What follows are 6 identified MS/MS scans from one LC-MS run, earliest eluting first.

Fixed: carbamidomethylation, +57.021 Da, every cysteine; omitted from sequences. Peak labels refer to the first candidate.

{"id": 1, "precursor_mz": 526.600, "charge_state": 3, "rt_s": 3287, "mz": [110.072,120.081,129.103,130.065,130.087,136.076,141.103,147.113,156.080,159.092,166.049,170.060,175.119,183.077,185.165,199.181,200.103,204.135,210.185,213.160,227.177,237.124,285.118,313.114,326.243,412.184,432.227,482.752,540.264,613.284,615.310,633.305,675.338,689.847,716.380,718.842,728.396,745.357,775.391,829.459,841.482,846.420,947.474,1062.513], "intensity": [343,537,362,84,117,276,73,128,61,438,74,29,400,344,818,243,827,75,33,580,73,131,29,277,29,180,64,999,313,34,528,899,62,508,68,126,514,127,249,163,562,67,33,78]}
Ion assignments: y(1) +R at 175.119, y(7)(2+) at 432.227, y(8)(2+) +T at 482.752, y(9)(2+) +D at 540.264, y(10)(2+) +W at 633.305, y(11)(2+) +I at 689.847, b(2) +AQ at 200.103, y(6)-17 at 775.391, y(7)-17 at 846.420, y(8)-17 at 947.474, y(12)-17(2+) at 745.357, b(2)-17 at 183.077, immonium F at 120.081, immonium W at 159.092
Peptide: AQIWDTAGQERFR (98%)

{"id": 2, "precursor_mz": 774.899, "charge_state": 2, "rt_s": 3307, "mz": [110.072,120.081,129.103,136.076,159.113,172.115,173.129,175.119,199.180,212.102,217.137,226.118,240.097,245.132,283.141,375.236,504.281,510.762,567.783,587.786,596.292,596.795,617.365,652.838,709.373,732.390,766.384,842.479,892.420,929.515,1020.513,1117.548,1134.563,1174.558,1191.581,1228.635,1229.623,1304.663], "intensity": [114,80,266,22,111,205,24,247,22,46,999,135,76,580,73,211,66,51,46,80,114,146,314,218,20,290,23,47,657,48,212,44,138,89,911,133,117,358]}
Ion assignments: y(1) +R at 175.119, y(3) +SI at 375.236, y(4) +E at 504.281, y(5) +L at 617.365, y(6) +D at 732.390, y(7) +C at 892.420, y(8) +K at 1020.513, y(8)(2+) at 510.762, y(9) +N at 1134.563, y(9)(2+) at 567.783, y(10) +G at 1191.581, y(10)(2+) at 596.292, y(11) +I at 1304.663, y(11)(2+) at 652.838, y(12)(2+) +L at 709.373, b(2) +ML at 245.132, b(10) at 1174.558, b(10)(2+) at 587.786, a(2) at 217.137, p-17(2+) at 766.384, y(10)(2+) M+1 at 596.795
Peptide: MLIGNKCDLESIR (99%)

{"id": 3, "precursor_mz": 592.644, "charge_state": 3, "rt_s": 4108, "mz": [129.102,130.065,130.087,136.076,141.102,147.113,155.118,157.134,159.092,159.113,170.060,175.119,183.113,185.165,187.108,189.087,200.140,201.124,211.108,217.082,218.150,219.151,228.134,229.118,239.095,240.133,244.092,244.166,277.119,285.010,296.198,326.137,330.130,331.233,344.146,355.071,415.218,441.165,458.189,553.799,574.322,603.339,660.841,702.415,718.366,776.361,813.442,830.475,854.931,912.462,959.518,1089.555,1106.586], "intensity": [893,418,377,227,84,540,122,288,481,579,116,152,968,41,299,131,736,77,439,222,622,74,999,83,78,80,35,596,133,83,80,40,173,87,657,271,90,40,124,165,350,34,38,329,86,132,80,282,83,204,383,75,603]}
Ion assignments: y(1) +K at 147.113, y(2) +A at 218.150, y(3) +I at 331.233, y(5) +NE at 574.322, y(6) +K at 702.415, y(7) +Q at 830.475, y(8) +E at 959.518, y(9) +F at 1106.586, y(9)(2+) at 553.799, y(10)(2+) +V at 603.339, y(11)(2+) +D at 660.841, y(12)(2+) +D at 718.366, b(2) +LN at 228.134, y(1)-18 at 129.102, y(1)-17 at 130.087, y(2)-17 at 201.124, y(7)-17 at 813.442, y(9)-17 at 1089.555, b(2)-17 at 211.108, a(2) at 200.140, LD internal at 229.118, NE internal at 244.092, FE internal at 277.119, DDV internal at 330.130, LDD internal at 344.146, NLDD internal at 458.189
Peptide: LNLDDVFEQKNEIAK (99%)

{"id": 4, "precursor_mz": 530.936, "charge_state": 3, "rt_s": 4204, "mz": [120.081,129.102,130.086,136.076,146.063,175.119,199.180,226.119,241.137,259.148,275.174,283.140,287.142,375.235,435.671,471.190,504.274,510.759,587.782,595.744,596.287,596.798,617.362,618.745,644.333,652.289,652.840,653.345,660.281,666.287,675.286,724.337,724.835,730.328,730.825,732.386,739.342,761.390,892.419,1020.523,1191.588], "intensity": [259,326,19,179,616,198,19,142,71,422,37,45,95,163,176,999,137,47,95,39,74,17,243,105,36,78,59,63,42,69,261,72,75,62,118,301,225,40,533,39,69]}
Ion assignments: y(1) +R at 175.119, y(3) +SI at 375.235, y(4) +E at 504.274, y(5) +L at 617.362, y(6) +D at 732.386, y(7) +C at 892.419, y(8) +K at 1020.523, y(8)(2+) at 510.759, y(10) +GN at 1191.588, y(10)(2+) at 596.287, y(11)(2+) +I at 652.840, b(2) +[+42.0106]-ML at 287.142, y(10)-17(2+) at 587.782, y(11)-17(2+) at 644.333, a(1) at 146.063, a(2) at 259.148, y(11)(2+) M+1 at 653.345
Peptide: [+42.0106]-MLIGNKCDLESIR (99%)

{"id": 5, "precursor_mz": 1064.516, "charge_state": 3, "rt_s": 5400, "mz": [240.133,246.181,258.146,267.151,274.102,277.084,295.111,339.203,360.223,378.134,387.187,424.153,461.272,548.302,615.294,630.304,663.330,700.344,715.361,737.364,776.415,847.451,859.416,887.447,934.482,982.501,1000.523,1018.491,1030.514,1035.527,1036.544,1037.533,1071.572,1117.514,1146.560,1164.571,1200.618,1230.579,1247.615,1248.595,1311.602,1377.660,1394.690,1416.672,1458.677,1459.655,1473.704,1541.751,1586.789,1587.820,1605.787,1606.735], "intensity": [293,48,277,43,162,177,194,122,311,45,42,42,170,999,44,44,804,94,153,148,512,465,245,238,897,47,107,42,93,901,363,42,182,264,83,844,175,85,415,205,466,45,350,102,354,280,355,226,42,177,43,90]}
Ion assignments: y(2) +VK at 246.181, y(3) +N at 360.223, y(4) +T at 461.272, y(5) +S at 548.302, y(6) +D at 663.330, y(7) +L at 776.415, y(8) +A at 847.451, y(9) +S at 934.482, y(10) +T at 1035.527, y(11) +E at 1164.571, y(12) +M[+15.9949] at 1311.602, y(13) +F at 1458.677, b(3) +AVS at 258.146, b(6) +VEE at 615.294, b(9) +GKS at 887.447, b(10) +L at 1000.523, b(11) +A at 1071.572, b(12) +E at 1200.618, b(14) +SE at 1416.672, b(15) +G at 1473.704, b(16) +L at 1586.789, y(11)-18 at 1146.560, y(12)-64 at 1247.615, y(14)-64 at 1541.751, b(3)-18 at 240.133, b(4)-18 at 339.203, SEG internal at 274.102, M[+15.9949]E internal at 277.084, FM[+15.9949] internal at 295.111, M[+15.9949]ET internal at 378.134, SEGL internal at 387.187, FM[+15.9949]E internal at 424.153
Peptide: AVSVEEGKSLAESEGLFFM[+15.9949]ETSALDSTNVK (99%)

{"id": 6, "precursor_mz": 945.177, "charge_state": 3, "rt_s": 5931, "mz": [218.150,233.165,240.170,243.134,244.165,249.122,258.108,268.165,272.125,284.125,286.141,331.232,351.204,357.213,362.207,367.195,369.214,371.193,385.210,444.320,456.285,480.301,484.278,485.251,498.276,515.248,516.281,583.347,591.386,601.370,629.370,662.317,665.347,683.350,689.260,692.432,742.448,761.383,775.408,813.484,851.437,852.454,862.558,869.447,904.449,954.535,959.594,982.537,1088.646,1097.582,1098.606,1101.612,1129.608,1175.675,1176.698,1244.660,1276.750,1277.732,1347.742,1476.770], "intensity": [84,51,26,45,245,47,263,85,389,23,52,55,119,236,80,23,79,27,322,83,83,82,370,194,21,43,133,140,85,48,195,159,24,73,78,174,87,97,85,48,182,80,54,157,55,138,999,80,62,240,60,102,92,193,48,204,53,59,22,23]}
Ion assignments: y(2) +AK at 218.150, y(3) +L at 331.232, y(4) +L at 444.320, y(5) +F at 591.386, y(6) +T at 692.432, y(9) +PGI at 959.594, y(9)(2+) at 480.301, y(10) +E at 1088.646, y(11) +S at 1175.675, y(13) +AT at 1347.742, b(3) +VGD at 272.125, b(4) +I at 385.210, b(5) +V at 484.278, b(6) +V at 583.347, b(10) at 1097.582, b(11) +F at 1244.660, b(4)-18 at 367.195, a(4) at 357.213, a(5) at 456.285, IE internal at 243.134, TF internal at 249.122, EQ internal at 258.108, PGI internal at 268.165, EPG internal at 284.125, GDI internal at 286.141, ITF internal at 362.207, PGIT internal at 369.214, KEQE internal at 515.248, PGITF internal at 516.281, PGITFL internal at 629.370
Peptide: VGDIVVKEQEFIEATSEPGITFLLAK (99%)

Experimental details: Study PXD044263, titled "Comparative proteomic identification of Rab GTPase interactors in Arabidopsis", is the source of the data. Derived from Arabidopsis thaliana. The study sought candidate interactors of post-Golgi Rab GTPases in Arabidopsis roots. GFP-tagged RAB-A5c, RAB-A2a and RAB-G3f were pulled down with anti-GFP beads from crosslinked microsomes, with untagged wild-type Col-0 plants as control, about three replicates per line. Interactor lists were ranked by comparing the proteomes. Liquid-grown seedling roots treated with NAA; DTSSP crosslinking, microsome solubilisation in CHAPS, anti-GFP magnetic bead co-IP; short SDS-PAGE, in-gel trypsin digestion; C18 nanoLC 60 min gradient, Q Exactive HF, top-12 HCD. Experimental condition: strain: Col-0; material: roots; treatment: naphthyl acetic acid; dose: 5 µM; time: 3 days after treatment (17 days growth); medium: 0.3x Murashige and Skoog, 1% sucrose, liquid; extract: anti-GFP co-immunoprecipitation of crosslinked microsomes. Digest: trypsin.